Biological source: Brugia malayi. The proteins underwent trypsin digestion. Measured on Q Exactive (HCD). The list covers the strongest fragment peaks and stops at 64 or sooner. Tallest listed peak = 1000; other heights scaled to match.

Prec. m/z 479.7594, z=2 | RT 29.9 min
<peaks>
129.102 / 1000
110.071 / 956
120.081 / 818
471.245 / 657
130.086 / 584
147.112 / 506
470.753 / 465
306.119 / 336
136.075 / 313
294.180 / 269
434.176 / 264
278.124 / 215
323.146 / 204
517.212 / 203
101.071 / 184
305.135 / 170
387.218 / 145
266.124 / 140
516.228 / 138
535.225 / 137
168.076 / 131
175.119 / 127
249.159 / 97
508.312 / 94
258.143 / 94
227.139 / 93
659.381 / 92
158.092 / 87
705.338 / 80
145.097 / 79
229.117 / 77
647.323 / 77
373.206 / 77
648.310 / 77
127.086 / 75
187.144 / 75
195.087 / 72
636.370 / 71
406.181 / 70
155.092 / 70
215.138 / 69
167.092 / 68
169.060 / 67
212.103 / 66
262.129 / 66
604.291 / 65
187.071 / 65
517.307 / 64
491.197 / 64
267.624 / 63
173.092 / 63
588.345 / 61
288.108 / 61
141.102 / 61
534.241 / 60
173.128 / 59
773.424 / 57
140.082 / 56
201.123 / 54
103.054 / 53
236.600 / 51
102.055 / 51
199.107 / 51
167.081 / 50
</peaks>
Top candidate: QGHQTLFK
Certainty: 99%
Other contenders: none found
Molecular formula: C43H67N13O12; Calculated monoisotopic mass: 957.5032 Da; Error: +1.1 ppm; Residues whose order the peaks leave open: Q1-G2, T5-L6
Explained peaks: 101.07 [a1], 110.07 [H immonium], 120.08 [F immonium], 129.10 [y1-H2O], 130.09 [y1-NH3], 147.11 [y1], 158.09 [a2], 167.09 [int(GH-CO)], 168.08 [b2-H2O], 169.06 [b2-NH3], 187.14 [int(TL-CO)], 195.09 [int(GH)], 215.14 [int(TL)], 266.12 [int(HQ)], 267.62 [b5-H2O(2+)], 294.18 [y2], 305.14 [b3-H2O], 306.12 [b3-NH3], 323.15 [b3], 387.22 [y6(2+)], 434.18 [b4-NH3], 470.75 [parent-H2O(2+)], 471.25 [parent-NH3(2+)], 508.31 [y4], 534.24 [b5-H2O], 535.23 [b5-NH3], 636.37 [y5], 647.32 [b6-H2O], 648.31 [b6-NH3], 773.42 [y6]